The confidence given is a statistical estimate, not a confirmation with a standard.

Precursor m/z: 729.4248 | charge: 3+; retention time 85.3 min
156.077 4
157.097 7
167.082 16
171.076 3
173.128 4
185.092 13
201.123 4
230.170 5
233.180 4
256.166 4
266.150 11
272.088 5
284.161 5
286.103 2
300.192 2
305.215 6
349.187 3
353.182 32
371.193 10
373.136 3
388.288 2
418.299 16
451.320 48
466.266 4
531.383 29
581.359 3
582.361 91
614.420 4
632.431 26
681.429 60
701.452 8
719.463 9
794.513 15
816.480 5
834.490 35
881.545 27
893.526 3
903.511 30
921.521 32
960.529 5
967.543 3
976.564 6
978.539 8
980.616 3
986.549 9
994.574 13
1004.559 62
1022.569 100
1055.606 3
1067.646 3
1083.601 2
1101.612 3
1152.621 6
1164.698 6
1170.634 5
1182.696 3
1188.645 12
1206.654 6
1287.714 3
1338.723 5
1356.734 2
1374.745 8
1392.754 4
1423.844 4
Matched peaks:
y1: 451.320
y2: 582.361
y3: 681.429
y4: 794.513
y5: 881.545
y6: 980.616
y7: 1067.646
y8: 1164.698
b1: 418.299
b2: 531.383
b3: 632.431
b4: 719.463
b5: 834.490
b6: 921.521
b7: 1022.569
b9: 1206.654
b11: 1392.754
b3-H2O: 614.420
b4-H2O: 701.452
b5-H2O: 816.480
b6-H2O: 903.511
b7-H2O: 1004.559
b8-H2O: 1101.612
b9-H2O: 1188.645
b10-H2O: 1287.714
b11-H2O: 1374.745
a6: 893.526
a7: 994.574
internal PS-CO: 157.097
internal PS-H2O: 167.082
internal SL-CO: 173.128
internal PS: 185.092
internal SL: 201.123
internal PSV-H2O: 266.150
internal PSV: 284.161
internal VSL: 300.192
internal PSVS: 371.193
intact tag: 305.215
Peptide call: [TMTpro]-LITSDSTPSVSLVMK[TMTpro], very strong
Modified residues: a TMTpro tag on the N-terminus and a TMTpro tag on K15 | Elemental formula: C84[13C]14H170N18[15N]4O30S | Matched intensity: 84% | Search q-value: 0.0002 | Protein: Inactive phospholipase C-like protein 1 (Plcl1, Q62688) | Location: 935-949 | Residues the ladder does not order: none

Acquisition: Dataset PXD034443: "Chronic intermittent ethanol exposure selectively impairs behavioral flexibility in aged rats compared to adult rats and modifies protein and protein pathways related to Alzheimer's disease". The specimen is from Rattus norvegicus. Sample details: material: hippocampus; time: aged (70 weeks old at start); tmt mix: ethanol gavage and water gavage rats; fraction: 14. The proteins were cleaved with trypsin. The mass spectrometer was Q Exactive HF.